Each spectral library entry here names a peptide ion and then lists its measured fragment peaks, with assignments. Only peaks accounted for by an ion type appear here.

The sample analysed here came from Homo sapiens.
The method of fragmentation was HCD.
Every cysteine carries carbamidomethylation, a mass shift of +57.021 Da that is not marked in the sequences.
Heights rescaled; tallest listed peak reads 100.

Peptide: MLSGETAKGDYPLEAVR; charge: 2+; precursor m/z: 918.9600
145.0608 6 int. SG
175.1191 28 y1
187.0710 6 int. GE
200.1393 8 int. AK
213.0872 7 int. ET-H2O
217.1370 52 a2
231.0977 4 int. ET
245.1318 19 b2
270.1076 5 int. GET-H2O
274.1032 19 int. SGE
274.1867 5 y2
288.1189 5 int. GET
332.1636 8 b3
345.2245 23 y3
375.1514 9 int. SGET
387.1876 4 int. LSGE
411.2233 4 int. PLEA
474.2703 5 y4
518.2301 5 b5
574.3122 12 y10++
601.2629 6 b6-H2O
609.8285 5 y11++
660.3579 8 y12++
672.3018 6 b7-H2O
684.4041 41 y6
690.3115 5 b7
753.3841 8 y14++
787.8917 4 y15-H2O++
796.8988 21 y15++
847.4670 92 y7
853.4409 8 y16++
875.4302 4 b9
909.9572 8 p-H2O++
962.4943 15 y8
990.4540 9 b10
1019.5152 100 y9
1147.6101 50 y10
1218.6497 31 y11
1319.6960 28 y12
1448.7349 5 y13
1505.7604 8 y14
1592.7916 18 y15
Est. probability: 99%

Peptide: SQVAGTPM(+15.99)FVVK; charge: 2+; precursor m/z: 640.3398
120.0815 2 Imm-F
129.1024 3 y1-H2O
130.0868 2 y1-NH3
143.1183 2 int. VA-CO
147.1127 4 y1
171.1132 3 int. VA
188.1029 3 a2
198.0876 3 b2-H2O
199.0714 9 b2-NH3
216.0979 100 b2
228.1340 2 int. QV
245.0960 3 int. PM(+15.99)
246.1812 4 y2
297.1561 2 b3-H2O
298.1379 3 b3-NH3
315.1660 28 b3
345.2483 2 y3
368.1928 2 b4-H2O
369.1776 2 b4-NH3
386.2025 3 b4
392.1621 4 int. PM(+15.99)F
491.2313 8 int. PM(+15.99)FV
492.3176 3 y4
590.2999 4 int. PM(+15.99)FVV
672.4086 17 y6-CH4SO
736.4066 24 y6
773.4518 2 y7-CH4SO
830.4769 13 y8-CH4SO
837.4485 5 y7
876.4614 4 y8-H2O
894.4752 24 y8
901.5142 23 y9-CH4SO
947.5021 5 y9-H2O
965.5123 35 y9
1000.5820 17 y10-CH4SO
1046.5765 3 y10-H2O
1064.5803 24 y10
Est. probability: 99%

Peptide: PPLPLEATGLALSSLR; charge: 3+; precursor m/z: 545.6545
157.1336 23 int. LA-CO
159.0764 3 int. TG
173.1290 3 int. LS-CO
175.1190 26 y1
185.1284 7 int. LA
201.1232 3 int. LS
242.1507 4 int. GLA
271.1773 5 y2-NH3
308.1970 13 b3
340.1856 5 int. PLE
375.2341 22 y3
462.2664 100 y4
518.3310 27 b5
575.3511 100 y5
646.3864 98 y6
690.4183 5 a7
718.4095 14 b7
759.4729 6 y7
816.4948 23 y8
858.4725 6 b9-H2O
876.4800 58 b9
917.5394 6 y9
961.5688 5 a10
989.5622 19 b10
1060.6071 8 b11
Est. probability: 99%

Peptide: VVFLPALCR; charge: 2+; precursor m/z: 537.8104
141.1022 1 int. PA-CO
169.0967 2 int. PA
171.1486 29 a2
175.1183 5 y1
199.1436 31 b2
233.1640 8 int. FL-CO
247.1435 3 int. VF
261.1591 3 int. FL
282.1803 1 int. LPA
308.6645 15 y5++
318.1219 2 y2-NH3
335.1473 2 y2
346.2116 21 b3
360.2260 2 int. VFL
431.2067 2 y3-NH3
448.2300 3 y3
519.2687 5 y4
599.2951 7 y5-NH3
616.3220 100 y5
729.4055 16 y6
876.4739 60 y7
975.5400 3 y8
Est. probability: 99%